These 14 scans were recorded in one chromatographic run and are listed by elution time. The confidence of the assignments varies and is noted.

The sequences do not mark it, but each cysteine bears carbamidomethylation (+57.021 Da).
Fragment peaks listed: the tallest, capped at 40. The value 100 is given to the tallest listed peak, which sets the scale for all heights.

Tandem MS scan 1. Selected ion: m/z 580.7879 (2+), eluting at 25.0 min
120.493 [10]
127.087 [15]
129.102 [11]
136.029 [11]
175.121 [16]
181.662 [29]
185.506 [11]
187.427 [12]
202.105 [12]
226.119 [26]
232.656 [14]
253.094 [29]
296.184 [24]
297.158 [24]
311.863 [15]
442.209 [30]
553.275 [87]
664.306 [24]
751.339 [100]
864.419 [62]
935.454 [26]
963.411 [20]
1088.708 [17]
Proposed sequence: GPAAISSGSNSGR
Match confidence: good, 90%
Close rivals: nothing close
Calculated monoisotopic mass: 1159.5582 Da | Protein: ANTAR domain-containing protein (Rv1772, O06805)
Labelled peaks:
120.493 [10] unknown
127.087 [15] a(2)
129.102 [11] unknown
136.029 [11] unknown
175.121 [16] y(1)
181.662 [29] unknown
185.506 [11] unknown
187.427 [12] unknown
202.105 [12] unknown
226.119 [26] b(3)
232.656 [14] unknown
253.094 [29] unknown
296.184 [24] unknown
297.158 [24] b(4)
311.863 [15] unknown
442.209 [30] unknown
553.275 [87] unknown
664.306 [24] y(7)
751.339 [100] y(8)
864.419 [62] y(9)
935.454 [26] y(10)
963.411 [20] unknown
1088.708 [17] unknown

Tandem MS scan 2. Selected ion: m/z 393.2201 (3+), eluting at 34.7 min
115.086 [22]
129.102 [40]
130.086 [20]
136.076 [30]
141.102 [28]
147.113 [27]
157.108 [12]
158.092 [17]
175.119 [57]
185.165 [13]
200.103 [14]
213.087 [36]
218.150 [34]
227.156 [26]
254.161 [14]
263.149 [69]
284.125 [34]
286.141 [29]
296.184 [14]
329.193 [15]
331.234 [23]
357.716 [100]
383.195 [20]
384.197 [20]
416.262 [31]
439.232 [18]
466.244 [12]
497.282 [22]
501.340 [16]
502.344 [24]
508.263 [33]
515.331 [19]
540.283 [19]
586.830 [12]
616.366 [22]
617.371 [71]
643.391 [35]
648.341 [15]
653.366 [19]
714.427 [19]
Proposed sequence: RRPDLTTYR
Match confidence: firm, 99%
Close rivals: nothing close
Calculated monoisotopic mass: 1176.6364 Da | Protein: ATP-dependent RNA helicase DeaD (deaD, P9WH05)
Labelled peaks:
115.086 [22] unknown
129.102 [40] unknown
130.086 [20] unknown
136.076 [30] Imm-Y
141.102 [28] unknown
147.113 [27] unknown
157.108 [12] b(2)^2
158.092 [17] y(1)-NH3
175.119 [57] y(1)
185.165 [13] unknown
200.103 [14] unknown
213.087 [36] unknown
218.150 [34] unknown
227.156 [26] unknown
254.161 [14] unknown
263.149 [69] b(4)^2
284.125 [34] unknown
286.141 [29] unknown
296.184 [14] b(2)-NH3
329.193 [15] unknown
331.234 [23] unknown
357.716 [100] unknown
383.195 [20] unknown
384.197 [20] unknown
416.262 [31] unknown
439.232 [18] y(3)
466.244 [12] unknown
497.282 [22] unknown
501.340 [16] unknown
502.344 [24] unknown
508.263 [33] b(4)-NH3
515.331 [19] unknown
540.283 [19] y(4)
586.830 [12] unknown
616.366 [22] unknown
617.371 [71] unknown
643.391 [35] unknown
648.341 [15] unknown
653.366 [19] y(5)
714.427 [19] unknown
Looks chimeric with: APDAVIAK/2 at m/z 392.73, with y(1) 147.113, y(2) 218.150, b(3) 284.125, y(3) 331.234, y(5) 501.340, y(6) 616.366

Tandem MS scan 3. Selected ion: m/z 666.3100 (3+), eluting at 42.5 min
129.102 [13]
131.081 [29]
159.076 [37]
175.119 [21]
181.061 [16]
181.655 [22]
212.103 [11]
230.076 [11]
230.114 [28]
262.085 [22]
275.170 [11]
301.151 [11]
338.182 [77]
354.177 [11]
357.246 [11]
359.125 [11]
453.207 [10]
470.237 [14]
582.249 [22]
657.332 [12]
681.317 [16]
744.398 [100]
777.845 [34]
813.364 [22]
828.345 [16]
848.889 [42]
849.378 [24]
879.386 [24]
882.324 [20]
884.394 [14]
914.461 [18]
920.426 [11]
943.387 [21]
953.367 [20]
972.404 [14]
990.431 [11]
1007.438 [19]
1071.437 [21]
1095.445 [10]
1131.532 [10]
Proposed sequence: SAAAAAGADEWHDPRTDQK
Match confidence: good, 90%
Close rivals: nothing close
Calculated monoisotopic mass: 1995.9035 Da | Protein: Probable beta-ketoacyl CoA thiolase FadA3 (fadA3, O53422)
Labelled peaks:
129.102 [13] y(1)-H2O
131.081 [29] a(2)
159.076 [37] b(2)
175.119 [21] unknown
181.061 [16] unknown
181.655 [22] unknown
212.103 [11] b(3)-H2O
230.076 [11] unknown
230.114 [28] b(3)
262.085 [22] unknown
275.170 [11] y(2)
301.151 [11] b(4)
338.182 [77] unknown
354.177 [11] b(5)-H2O
357.246 [11] unknown
359.125 [11] unknown
453.207 [10] unknown
470.237 [14] int. DPRT
582.249 [22] unknown
657.332 [12] unknown
681.317 [16] unknown
744.398 [100] y(6)
777.845 [34] y(13)^2
813.364 [22] y(14)^2
828.345 [16] unknown
848.889 [42] y(15)^2
849.378 [24] unknown
879.386 [24] unknown
882.324 [20] unknown
884.394 [14] y(16)^2
914.461 [18] unknown
920.426 [11] unknown
943.387 [21] unknown
953.367 [20] unknown
972.404 [14] unknown
990.431 [11] unknown
1007.438 [19] unknown
1071.437 [21] unknown
1095.445 [10] unknown
1131.532 [10] unknown
Looks chimeric with: NM[Oxidation]QDM[Oxidation]VEDYR/2 at m/z 666.76, with y(1) 175.119, b(2) 262.085, y(2) 338.182, y(3) 453.207, y(4) 582.249, y(5) 681.317, y(8) 1071.437

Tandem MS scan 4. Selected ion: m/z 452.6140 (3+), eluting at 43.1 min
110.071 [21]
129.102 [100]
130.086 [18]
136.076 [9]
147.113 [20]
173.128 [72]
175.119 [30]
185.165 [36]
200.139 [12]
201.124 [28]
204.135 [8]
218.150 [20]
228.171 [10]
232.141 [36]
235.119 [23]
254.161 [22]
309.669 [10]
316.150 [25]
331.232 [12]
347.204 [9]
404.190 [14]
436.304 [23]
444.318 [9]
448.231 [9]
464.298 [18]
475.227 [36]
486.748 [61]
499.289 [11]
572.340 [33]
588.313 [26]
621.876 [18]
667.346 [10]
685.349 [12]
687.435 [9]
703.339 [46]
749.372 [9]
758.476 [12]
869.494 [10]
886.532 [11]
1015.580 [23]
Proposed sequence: IVKEQADKILAK
Match confidence: firm, 99%
Close rivals: nothing close
Calculated monoisotopic mass: 1354.8184 Da | Protein: Citrate synthase 1 (gltA2, P9WPD5)
Labelled peaks:
110.071 [21] unknown
129.102 [100] y(1)-H2O
130.086 [18] y(1)-NH3
136.076 [9] unknown
147.113 [20] y(1)
173.128 [72] unknown
175.119 [30] unknown
185.165 [36] a(2)
200.139 [12] y(2)-H2O
201.124 [28] y(2)-NH3
204.135 [8] unknown
218.150 [20] y(2)
228.171 [10] unknown
232.141 [36] unknown
235.119 [23] unknown
254.161 [22] unknown
309.669 [10] unknown
316.150 [25] unknown
331.232 [12] y(3)
347.204 [9] unknown
404.190 [14] unknown
436.304 [23] unknown
444.318 [9] y(4)
448.231 [9] unknown
464.298 [18] unknown
475.227 [36] unknown
486.748 [61] unknown
499.289 [11] y(9)-H2O^2
572.340 [33] y(10)^2
588.313 [26] unknown
621.876 [18] y(11)^2
667.346 [10] unknown
685.349 [12] unknown
687.435 [9] y(6)
703.339 [46] unknown
749.372 [9] unknown
758.476 [12] y(7)
869.494 [10] unknown
886.532 [11] y(8)
1015.580 [23] y(9)

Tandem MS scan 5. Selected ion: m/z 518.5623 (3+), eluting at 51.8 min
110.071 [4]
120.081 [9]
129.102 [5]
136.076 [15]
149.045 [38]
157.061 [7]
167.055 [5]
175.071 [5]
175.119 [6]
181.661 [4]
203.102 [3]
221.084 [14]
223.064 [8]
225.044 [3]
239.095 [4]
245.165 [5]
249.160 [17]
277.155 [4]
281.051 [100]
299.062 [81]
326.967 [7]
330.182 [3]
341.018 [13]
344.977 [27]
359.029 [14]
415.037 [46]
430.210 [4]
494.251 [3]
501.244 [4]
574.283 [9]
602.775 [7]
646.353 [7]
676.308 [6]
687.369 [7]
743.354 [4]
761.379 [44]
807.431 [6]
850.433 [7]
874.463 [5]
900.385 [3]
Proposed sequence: SDFCGHYIGESGPK
Match confidence: good, 90%
Close rivals: nothing close
Calculated monoisotopic mass: 1552.6616 Da | Protein: ESX-2 secretion system protein EccA2 (eccA2, P9WPH7)
Labelled peaks:
110.071 [4] Imm-H
120.081 [9] Imm-F
129.102 [5] y(1)-H2O
136.076 [15] Imm-Y
149.045 [38] unknown
157.061 [7] unknown
167.055 [5] unknown
175.071 [5] a(2)
175.119 [6] unknown
181.661 [4] unknown
203.102 [3] unknown
221.084 [14] unknown
223.064 [8] unknown
225.044 [3] unknown
239.095 [4] unknown
245.165 [5] unknown
249.160 [17] unknown
277.155 [4] unknown
281.051 [100] unknown
299.062 [81] unknown
326.967 [7] unknown
330.182 [3] unknown
341.018 [13] unknown
344.977 [27] unknown
359.029 [14] unknown
415.037 [46] unknown
430.210 [4] unknown
494.251 [3] y(9)^2
501.244 [4] unknown
574.283 [9] y(6)
602.775 [7] y(11)^2
646.353 [7] unknown
676.308 [6] y(12)^2
687.369 [7] y(7)
743.354 [4] unknown
761.379 [44] unknown
807.431 [6] unknown
850.433 [7] y(8)
874.463 [5] unknown
900.385 [3] unknown

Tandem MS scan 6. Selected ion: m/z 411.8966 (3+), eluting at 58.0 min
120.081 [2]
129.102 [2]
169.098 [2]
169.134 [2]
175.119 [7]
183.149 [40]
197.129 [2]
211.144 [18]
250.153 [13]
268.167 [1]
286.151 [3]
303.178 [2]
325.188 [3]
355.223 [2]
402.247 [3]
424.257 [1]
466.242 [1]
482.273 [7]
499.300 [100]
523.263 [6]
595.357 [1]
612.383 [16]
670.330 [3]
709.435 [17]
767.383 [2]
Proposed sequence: AKPAVPFGGAYR
Match confidence: good, 90%
Close rivals: nothing close
Calculated monoisotopic mass: 1232.6666 Da | Protein: Glucose-1-phosphate adenylyltransferase (glgC, P9WN43)
Labelled peaks:
120.081 [2] Imm-F
129.102 [2] unknown
169.098 [2] unknown
169.134 [2] unknown
175.119 [7] y(1)
183.149 [40] unknown
197.129 [2] unknown
211.144 [18] unknown
250.153 [13] unknown
268.167 [1] unknown
286.151 [3] unknown
303.178 [2] unknown
325.188 [3] unknown
355.223 [2] unknown
402.247 [3] unknown
424.257 [1] unknown
466.242 [1] y(4)
482.273 [7] unknown
499.300 [100] unknown
523.263 [6] y(5)
595.357 [1] unknown
612.383 [16] unknown
670.330 [3] y(6)
709.435 [17] unknown
767.383 [2] y(7)
Looks chimeric with: LPIPVQR/2 at m/z 411.76, with b(2) 211.144, y(2) 303.178, y(3) 402.247, y(4) 499.300, y(5) 612.383, y(6) 709.435

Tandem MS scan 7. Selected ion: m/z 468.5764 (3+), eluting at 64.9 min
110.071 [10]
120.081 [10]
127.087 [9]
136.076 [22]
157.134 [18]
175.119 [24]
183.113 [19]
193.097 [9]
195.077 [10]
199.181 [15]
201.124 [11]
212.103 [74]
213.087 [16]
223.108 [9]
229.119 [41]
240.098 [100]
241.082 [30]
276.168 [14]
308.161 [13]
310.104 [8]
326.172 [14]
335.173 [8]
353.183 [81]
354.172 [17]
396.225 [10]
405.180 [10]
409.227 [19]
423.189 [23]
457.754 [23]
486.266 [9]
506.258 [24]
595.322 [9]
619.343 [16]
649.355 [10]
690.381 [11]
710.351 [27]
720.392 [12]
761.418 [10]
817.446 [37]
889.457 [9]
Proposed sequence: ASQDAAVAALTETR
Match confidence: good, 90%
Close rivals: nothing close
Calculated monoisotopic mass: 1402.7052 Da | Protein: Peptidoglycan endopeptidase RipA (ripA, O53168)
Labelled peaks:
110.071 [10] unknown
120.081 [10] unknown
127.087 [9] unknown
136.076 [22] unknown
157.134 [18] unknown
175.119 [24] y(1)
183.113 [19] unknown
193.097 [9] unknown
195.077 [10] unknown
199.181 [15] unknown
201.124 [11] unknown
212.103 [74] unknown
213.087 [16] unknown
223.108 [9] unknown
229.119 [41] unknown
240.098 [100] unknown
241.082 [30] unknown
276.168 [14] y(2)
308.161 [13] unknown
310.104 [8] unknown
326.172 [14] unknown
335.173 [8] unknown
353.183 [81] unknown
354.172 [17] unknown
396.225 [10] unknown
405.180 [10] unknown
409.227 [19] unknown
423.189 [23] unknown
457.754 [23] y(9)-NH3^2
486.266 [9] unknown
506.258 [24] y(4)
595.322 [9] unknown
619.343 [16] y(5)
649.355 [10] unknown
690.381 [11] y(6)
710.351 [27] unknown
720.392 [12] unknown
761.418 [10] y(7)
817.446 [37] unknown
889.457 [9] unknown

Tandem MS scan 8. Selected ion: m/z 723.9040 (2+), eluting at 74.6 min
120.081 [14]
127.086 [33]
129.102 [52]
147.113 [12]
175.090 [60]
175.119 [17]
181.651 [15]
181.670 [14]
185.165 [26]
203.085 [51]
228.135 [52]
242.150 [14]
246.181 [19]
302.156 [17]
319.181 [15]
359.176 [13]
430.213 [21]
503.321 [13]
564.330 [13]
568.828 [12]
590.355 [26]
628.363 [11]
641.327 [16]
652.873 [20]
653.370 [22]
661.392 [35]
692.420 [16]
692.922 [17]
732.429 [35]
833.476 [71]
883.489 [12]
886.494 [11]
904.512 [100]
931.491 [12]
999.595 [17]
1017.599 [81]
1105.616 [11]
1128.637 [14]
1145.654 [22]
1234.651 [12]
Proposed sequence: AMVQLATAASGTVVK
Match confidence: firm, 99%
Close rivals: nothing close
Calculated monoisotopic mass: 1445.7912 Da | Protein: Putative HTH-type transcriptional regulator Rv1287 (Rv1287, P9WME3)
Labelled peaks:
120.081 [14] unknown
127.086 [33] unknown
129.102 [52] y(1)-H2O
147.113 [12] y(1)
175.090 [60] a(2)
175.119 [17] unknown
181.651 [15] unknown
181.670 [14] unknown
185.165 [26] unknown
203.085 [51] b(2)
228.135 [52] int. VQ
242.150 [14] int. QL
246.181 [19] y(2)
302.156 [17] b(3)
319.181 [15] unknown
359.176 [13] int. MVQ
430.213 [21] b(4)
503.321 [13] y(5)
564.330 [13] y(12)-H2O^2
568.828 [12] unknown
590.355 [26] y(6)
628.363 [11] unknown
641.327 [16] unknown
652.873 [20] unknown
653.370 [22] unknown
661.392 [35] y(7)
692.420 [16] unknown
692.922 [17] unknown
732.429 [35] y(8)
833.476 [71] y(9)
883.489 [12] unknown
886.494 [11] y(10)-H2O
904.512 [100] y(10)
931.491 [12] unknown
999.595 [17] y(11)-H2O
1017.599 [81] y(11)
1105.616 [11] unknown
1128.637 [14] y(12)-NH3
1145.654 [22] y(12)
1234.651 [12] unknown

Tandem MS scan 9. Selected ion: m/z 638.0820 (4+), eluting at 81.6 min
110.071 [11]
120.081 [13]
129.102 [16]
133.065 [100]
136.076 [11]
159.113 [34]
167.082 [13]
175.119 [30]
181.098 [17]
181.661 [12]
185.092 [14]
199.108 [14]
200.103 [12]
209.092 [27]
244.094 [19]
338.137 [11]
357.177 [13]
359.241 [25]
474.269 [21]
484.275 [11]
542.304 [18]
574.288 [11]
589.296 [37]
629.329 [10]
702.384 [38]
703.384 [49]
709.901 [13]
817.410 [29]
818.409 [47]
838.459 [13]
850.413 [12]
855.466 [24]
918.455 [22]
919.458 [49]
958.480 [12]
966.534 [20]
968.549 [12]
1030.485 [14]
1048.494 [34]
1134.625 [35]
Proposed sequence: EMSVNELAEQVGKPAPSVSQHLAK
Match confidence: tentative, 60%
Close rivals: something unlisted (tentative, 40%)
Labelled peaks:
110.071 [11] Imm-H
120.081 [13] unknown
129.102 [16] y(1)-H2O
133.065 [100] unknown
136.076 [11] unknown
159.113 [34] unknown
167.082 [13] unknown
175.119 [30] unknown
181.098 [17] unknown
181.661 [12] unknown
185.092 [14] unknown
199.108 [14] unknown
200.103 [12] unknown
209.092 [27] unknown
244.094 [19] unknown
338.137 [11] unknown
357.177 [13] unknown
359.241 [25] unknown
474.269 [21] unknown
484.275 [11] unknown
542.304 [18] unknown
574.288 [11] unknown
589.296 [37] unknown
629.329 [10] unknown
702.384 [38] unknown
703.384 [49] unknown
709.901 [13] y(14)^2
817.410 [29] unknown
818.409 [47] unknown
838.459 [13] y(16)^2
850.413 [12] unknown
855.466 [24] unknown
918.455 [22] unknown
919.458 [49] unknown
958.480 [12] unknown
966.534 [20] y(9)
968.549 [12] unknown
1030.485 [14] unknown
1048.494 [34] unknown
1134.625 [35] y(11)

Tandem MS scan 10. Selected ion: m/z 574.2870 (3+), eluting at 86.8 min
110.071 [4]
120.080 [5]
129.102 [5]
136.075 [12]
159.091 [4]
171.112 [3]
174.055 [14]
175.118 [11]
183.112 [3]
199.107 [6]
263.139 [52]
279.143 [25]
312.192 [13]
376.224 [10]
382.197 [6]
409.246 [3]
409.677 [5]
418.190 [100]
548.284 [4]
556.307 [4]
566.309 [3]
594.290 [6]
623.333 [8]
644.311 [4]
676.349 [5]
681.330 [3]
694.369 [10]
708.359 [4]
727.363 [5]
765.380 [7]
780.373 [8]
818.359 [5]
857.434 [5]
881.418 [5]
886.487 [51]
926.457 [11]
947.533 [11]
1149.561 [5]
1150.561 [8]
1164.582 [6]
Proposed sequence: RREDYDPLQELMR
Match confidence: firm, 99%
Close rivals: nothing close
Calculated monoisotopic mass: 1719.8363 Da | Protein: Methionine synthase (metH, O33259)
Labelled peaks:
110.071 [4] unknown
120.080 [5] unknown
129.102 [5] unknown
136.075 [12] Imm-Y
159.091 [4] unknown
171.112 [3] unknown
174.055 [14] unknown
175.118 [11] y(1)
183.112 [3] unknown
199.107 [6] unknown
263.139 [52] unknown
279.143 [25] b(4)^2
312.192 [13] unknown
376.224 [10] unknown
382.197 [6] unknown
409.246 [3] unknown
409.677 [5] b(6)-NH3^2
418.190 [100] b(6)^2
548.284 [4] y(4)
556.307 [4] unknown
566.309 [3] unknown
594.290 [6] unknown
623.333 [8] unknown
644.311 [4] unknown
676.349 [5] y(5)
681.330 [3] unknown
694.369 [10] unknown
708.359 [4] b(11)^2
727.363 [5] unknown
765.380 [7] unknown
780.373 [8] unknown
818.359 [5] unknown
857.434 [5] unknown
881.418 [5] unknown
886.487 [51] y(7)
926.457 [11] unknown
947.533 [11] unknown
1149.561 [5] unknown
1150.561 [8] unknown
1164.582 [6] y(9)

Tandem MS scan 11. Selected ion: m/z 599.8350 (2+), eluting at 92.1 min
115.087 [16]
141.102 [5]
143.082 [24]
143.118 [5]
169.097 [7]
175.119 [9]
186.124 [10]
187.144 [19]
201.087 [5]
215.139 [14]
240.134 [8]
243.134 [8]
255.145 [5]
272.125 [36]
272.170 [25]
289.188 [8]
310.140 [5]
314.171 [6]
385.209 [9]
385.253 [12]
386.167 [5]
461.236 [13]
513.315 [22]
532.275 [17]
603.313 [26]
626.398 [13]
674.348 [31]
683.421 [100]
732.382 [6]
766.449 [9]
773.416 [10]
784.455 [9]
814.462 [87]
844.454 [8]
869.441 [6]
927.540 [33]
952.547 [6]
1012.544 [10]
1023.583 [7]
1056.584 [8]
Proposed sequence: AAELMGIQIPR
Match confidence: firm, 99%
Close rivals: nothing close
Calculated monoisotopic mass: 1197.6540 Da | Protein: NADH-quinone oxidoreductase subunit G (nuoG, P9WIV9)
Labelled peaks:
115.087 [16] a(2)
141.102 [5] unknown
143.082 [24] b(2)
143.118 [5] unknown
169.097 [7] unknown
175.119 [9] y(1)
186.124 [10] unknown
187.144 [19] unknown
201.087 [5] int. AE
215.139 [14] unknown
240.134 [8] unknown
243.134 [8] int. EL
255.145 [5] y(2)-NH3
272.125 [36] b(3)
272.170 [25] y(2)
289.188 [8] unknown
310.140 [5] unknown
314.171 [6] int. AEL
385.209 [9] b(4)
385.253 [12] y(3)
386.167 [5] unknown
461.236 [13] unknown
513.315 [22] y(4)
532.275 [17] unknown
603.313 [26] unknown
626.398 [13] y(5)
674.348 [31] unknown
683.421 [100] y(6)
732.382 [6] unknown
766.449 [9] unknown
773.416 [10] unknown
784.455 [9] unknown
814.462 [87] y(7)
844.454 [8] unknown
869.441 [6] unknown
927.540 [33] y(8)
952.547 [6] unknown
1012.544 [10] unknown
1023.583 [7] unknown
1056.584 [8] y(9)
Looks chimeric with: TLGLIGSAAPAAVAAAGDAAK/3 at m/z 599.34, with b(2) 215.139, y(3) 289.188, y(5) 461.236, y(6) 532.275, y(7) 603.313, y(8) 674.348, y(9) 773.416, b(9) 784.455, y(10) 844.454, b(11) 952.547, y(12) 1012.544, b(12) 1023.583

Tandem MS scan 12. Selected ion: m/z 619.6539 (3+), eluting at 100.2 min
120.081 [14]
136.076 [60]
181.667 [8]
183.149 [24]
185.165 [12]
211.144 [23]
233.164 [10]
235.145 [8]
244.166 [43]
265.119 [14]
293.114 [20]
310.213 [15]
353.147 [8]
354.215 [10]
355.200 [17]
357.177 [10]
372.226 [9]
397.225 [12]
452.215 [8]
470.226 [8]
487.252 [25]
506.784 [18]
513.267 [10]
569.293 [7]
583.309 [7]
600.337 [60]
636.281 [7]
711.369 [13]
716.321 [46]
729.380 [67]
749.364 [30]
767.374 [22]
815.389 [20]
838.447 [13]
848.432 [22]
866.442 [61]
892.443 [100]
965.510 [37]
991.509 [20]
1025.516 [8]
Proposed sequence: LPWPDGTVVYELDQPK
Match confidence: firm, 99%
Close rivals: nothing close
Calculated monoisotopic mass: 1855.9356 Da | Protein: Putative S-adenosyl-L-methionine-dependent methyltransferase Rv3767c (Rv3767c, P9WFH5)
Labelled peaks:
120.081 [14] unknown
136.076 [60] Imm-Y
181.667 [8] unknown
183.149 [24] a(2)
185.165 [12] unknown
211.144 [23] b(2)
233.164 [10] unknown
235.145 [8] unknown
244.166 [43] y(2)
265.119 [14] int. YE-CO
293.114 [20] int. YE
310.213 [15] unknown
353.147 [8] unknown
354.215 [10] y(3)-H2O
355.200 [17] y(3)-NH3
357.177 [10] int. LDQ
372.226 [9] y(3)
397.225 [12] b(3)
452.215 [8] unknown
470.226 [8] y(4)-NH3
487.252 [25] y(4)
506.784 [18] unknown
513.267 [10] unknown
569.293 [7] int. PDGTVV
583.309 [7] y(5)-NH3
600.337 [60] y(5)
636.281 [7] unknown
711.369 [13] y(6)-H2O
716.321 [46] unknown
729.380 [67] y(6)
749.364 [30] b(7)-H2O
767.374 [22] b(7)
815.389 [20] y(14)-NH3^2
838.447 [13] a(8)
848.432 [22] b(8)-H2O
866.442 [61] b(8)
892.443 [100] y(7)
965.510 [37] b(9)
991.509 [20] y(8)
1025.516 [8] unknown

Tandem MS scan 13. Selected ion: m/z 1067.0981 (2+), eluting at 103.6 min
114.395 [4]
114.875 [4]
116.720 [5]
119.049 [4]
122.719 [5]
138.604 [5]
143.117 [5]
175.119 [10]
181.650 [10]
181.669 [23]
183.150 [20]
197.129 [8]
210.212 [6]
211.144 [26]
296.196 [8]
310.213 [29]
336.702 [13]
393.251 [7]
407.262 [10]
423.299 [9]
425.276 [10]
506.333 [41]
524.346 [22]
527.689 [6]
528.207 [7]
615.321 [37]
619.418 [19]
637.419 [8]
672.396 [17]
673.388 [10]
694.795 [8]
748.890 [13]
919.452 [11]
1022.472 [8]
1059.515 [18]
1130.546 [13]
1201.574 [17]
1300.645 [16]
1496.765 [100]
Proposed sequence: ITLPLVPVVAACGGAVPQASGR
Match confidence: good, 90%
Close rivals: nothing close
Calculated monoisotopic mass: 2132.1776 Da | Protein: Thymidine phosphorylase (deoA, P9WFS1)
Labelled peaks:
114.395 [4] unknown
114.875 [4] unknown
116.720 [5] unknown
119.049 [4] unknown
122.719 [5] unknown
138.604 [5] unknown
143.117 [5] unknown
175.119 [10] y(1)
181.650 [10] unknown
181.669 [23] unknown
183.150 [20] int. LP-CO
197.129 [8] b(2)-H2O
210.212 [6] unknown
211.144 [26] int. LP
296.196 [8] int. VPV
310.213 [29] b(3)-H2O
336.702 [13] unknown
393.251 [7] unknown
407.262 [10] b(4)-H2O
423.299 [9] int. LPLV
425.276 [10] b(4)
506.333 [41] int. PLVPV
524.346 [22] unknown
527.689 [6] unknown
528.207 [7] unknown
615.321 [37] y(6)
619.418 [19] b(6)-H2O
637.419 [8] unknown
672.396 [17] unknown
673.388 [10] unknown
694.795 [8] unknown
748.890 [13] y(16)^2
919.452 [11] unknown
1022.472 [8] unknown
1059.515 [18] unknown
1130.546 [13] y(12)
1201.574 [17] y(13)
1300.645 [16] y(14)
1496.765 [100] y(16)

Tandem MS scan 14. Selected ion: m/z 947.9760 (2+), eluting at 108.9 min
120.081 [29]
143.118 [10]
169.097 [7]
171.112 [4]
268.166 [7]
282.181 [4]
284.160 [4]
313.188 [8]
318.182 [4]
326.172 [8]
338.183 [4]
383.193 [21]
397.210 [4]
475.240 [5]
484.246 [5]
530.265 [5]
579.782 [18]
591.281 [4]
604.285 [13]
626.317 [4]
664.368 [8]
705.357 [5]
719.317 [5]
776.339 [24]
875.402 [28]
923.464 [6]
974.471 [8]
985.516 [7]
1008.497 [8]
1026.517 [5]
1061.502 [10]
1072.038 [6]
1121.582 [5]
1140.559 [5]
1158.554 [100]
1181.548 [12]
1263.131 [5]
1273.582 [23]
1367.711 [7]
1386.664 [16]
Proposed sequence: LAQYTGAAFEELETAALP
Match confidence: tentative, 60%
Close rivals: something unlisted (tentative, 40%)
Labelled peaks:
120.081 [29] Imm-F
143.118 [10] unknown
169.097 [7] unknown
171.112 [4] unknown
268.166 [7] unknown
282.181 [4] y(3)-H2O
284.160 [4] unknown
313.188 [8] b(3)
318.182 [4] unknown
326.172 [8] unknown
338.183 [4] unknown
383.193 [21] unknown
397.210 [4] unknown
475.240 [5] unknown
484.246 [5] unknown
530.265 [5] unknown
579.782 [18] unknown
591.281 [4] unknown
604.285 [13] unknown
626.317 [4] unknown
664.368 [8] unknown
705.357 [5] b(7)
719.317 [5] unknown
776.339 [24] unknown
875.402 [28] unknown
923.464 [6] b(9)
974.471 [8] unknown
985.516 [7] unknown
1008.497 [8] unknown
1026.517 [5] unknown
1061.502 [10] unknown
1072.038 [6] unknown
1121.582 [5] unknown
1140.559 [5] unknown
1158.554 [100] unknown
1181.548 [12] b(11)
1263.131 [5] unknown
1273.582 [23] unknown
1367.711 [7] unknown
1386.664 [16] unknown
Looks chimeric with: GIFPAVDPLASSSTILDPSVVGDEHYR/3 at m/z 948.15, with b(2) 171.112, b(3) 318.182, y(2) 338.183, y(3) 475.240, y(4) 604.285, y(7) 875.402, y(8) 974.471, y(9) 1061.502, y(10) 1158.554, y(11) 1273.582, y(12) 1386.664

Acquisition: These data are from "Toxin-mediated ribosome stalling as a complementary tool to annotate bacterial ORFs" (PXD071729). Material from Mycobacterium tuberculosis H37Rv was analysed. enzyme=trypsin. The data come from Orbitrap Eclipse.